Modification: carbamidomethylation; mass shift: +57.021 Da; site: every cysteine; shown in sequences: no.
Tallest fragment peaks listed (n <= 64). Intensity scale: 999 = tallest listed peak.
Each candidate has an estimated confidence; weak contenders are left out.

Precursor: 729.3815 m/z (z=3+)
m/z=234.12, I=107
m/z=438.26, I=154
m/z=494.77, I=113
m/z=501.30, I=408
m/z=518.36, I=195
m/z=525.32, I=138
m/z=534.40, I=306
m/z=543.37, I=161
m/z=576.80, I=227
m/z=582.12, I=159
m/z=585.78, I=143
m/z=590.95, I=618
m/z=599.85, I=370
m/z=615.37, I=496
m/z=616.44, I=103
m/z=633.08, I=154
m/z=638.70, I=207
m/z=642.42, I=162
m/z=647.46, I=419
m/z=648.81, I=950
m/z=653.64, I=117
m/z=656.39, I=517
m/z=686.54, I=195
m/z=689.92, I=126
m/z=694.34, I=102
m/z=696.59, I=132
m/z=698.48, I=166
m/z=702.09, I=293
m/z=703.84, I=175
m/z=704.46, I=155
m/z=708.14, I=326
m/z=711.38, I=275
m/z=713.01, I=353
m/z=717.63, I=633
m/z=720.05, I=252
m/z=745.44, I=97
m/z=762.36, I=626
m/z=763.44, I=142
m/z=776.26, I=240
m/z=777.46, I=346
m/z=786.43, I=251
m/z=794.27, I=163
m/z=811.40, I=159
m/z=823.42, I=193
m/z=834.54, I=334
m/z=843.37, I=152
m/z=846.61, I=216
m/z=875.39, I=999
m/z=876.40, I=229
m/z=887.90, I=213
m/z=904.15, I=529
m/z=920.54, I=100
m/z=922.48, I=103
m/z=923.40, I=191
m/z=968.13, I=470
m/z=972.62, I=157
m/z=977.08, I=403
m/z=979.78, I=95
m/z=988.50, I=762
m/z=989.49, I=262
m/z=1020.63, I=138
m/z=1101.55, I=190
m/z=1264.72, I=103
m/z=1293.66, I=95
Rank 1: ELHDNGQKYLIIM[Oxidation]NPGISK (0.99)
Error: +1.2 ppm | Bonds covered: 15 of 18 | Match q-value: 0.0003 | Residues the ladder does not order: N5-Q7, P15-G16
Assignments: 234.12 y2, 438.26 y8(2+) or b11(3+), 494.77 y9(2+), 501.30 y5, 534.40 b9-H2O(2+), 543.37 b9(2+), 590.95 b10-H2O(2+), 599.85 b10(2+), 615.37 y6, 616.44 y6+i, 633.08 y11(2+), 647.46 b11-H2O(2+), 648.81 y17(3+), 656.39 b11(2+), 686.54 y18(3+), 703.84 b12-H2O(2+), 713.01 b12(2+), 762.36 y7, 763.44 y7+i, 776.26 b7-H2O, 777.46 b13-H2O(2+), 786.43 b13(2+), 794.27 b7, 834.54 b14-H2O(2+), 843.37 b14(2+), 846.61 y15(2+), 875.39 y8, 876.40 y8+i, 904.15 y16(2+), 920.54 b16(2+), 922.48 b8, 968.13 b17-H2O(2+), 972.62 y17(2+), 977.08 b17(2+), 988.50 y9, 989.49 y9+i, 1020.63 b18(2+), 1101.55 y10, 1264.72 y11, 1293.66 b11-H2O

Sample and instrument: Recorded for this sample: run type: standard; material: synthetic tryptic peptide pool. Setup: Orbitrap Fusion ETD, CID. Fragment masses are of low resolution, good to about 0.5 m/z. No biological sample was used; the peptides were synthesised.